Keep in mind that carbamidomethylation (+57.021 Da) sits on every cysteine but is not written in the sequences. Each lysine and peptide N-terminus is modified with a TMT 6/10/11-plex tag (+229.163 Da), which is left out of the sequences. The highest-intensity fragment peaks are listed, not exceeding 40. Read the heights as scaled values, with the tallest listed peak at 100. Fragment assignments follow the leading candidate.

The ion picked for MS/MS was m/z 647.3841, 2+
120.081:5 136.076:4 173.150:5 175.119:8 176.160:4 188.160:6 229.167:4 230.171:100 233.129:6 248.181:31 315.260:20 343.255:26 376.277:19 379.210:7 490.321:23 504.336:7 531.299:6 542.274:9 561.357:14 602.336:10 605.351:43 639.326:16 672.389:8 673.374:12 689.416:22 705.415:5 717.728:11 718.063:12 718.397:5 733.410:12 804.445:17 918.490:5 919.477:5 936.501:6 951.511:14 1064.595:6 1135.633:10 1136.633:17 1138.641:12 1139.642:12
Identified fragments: 376.28 -> y1, 561.36 -> y3, 689.42 -> y4, 951.51 -> y6, 343.26 -> b1, 490.32 -> b2, 605.35 -> b3, 733.41 -> b4, 804.45 -> b5, 918.49 -> b6, 672.39 -> y4-NH3, 315.26 -> a1, 705.42 -> a4, 120.08 -> imm(F), 230.17 -> tag ion
Candidate: LFDQANK, 99%
Modifications: only the fixed ones | Error: +3.3 ppm | Explained intensity: 59% | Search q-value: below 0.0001 | From protein: Tight junction protein 2 (Tjp2, Q9Z0U1) | Residues: 821-827 | Residues the ladder does not order: none

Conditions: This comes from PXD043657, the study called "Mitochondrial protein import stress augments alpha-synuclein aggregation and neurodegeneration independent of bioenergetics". Species sampled: Mus musculus. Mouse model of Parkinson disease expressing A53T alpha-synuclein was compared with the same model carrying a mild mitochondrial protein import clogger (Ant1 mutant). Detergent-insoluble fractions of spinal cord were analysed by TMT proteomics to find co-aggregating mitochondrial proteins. The sample: material: spinal cord, Triton X-100 insoluble fraction; extract: 0.5% Triton X-100 insoluble fraction. Protease: trypsin. Spectrometer: Orbitrap Fusion Lumos.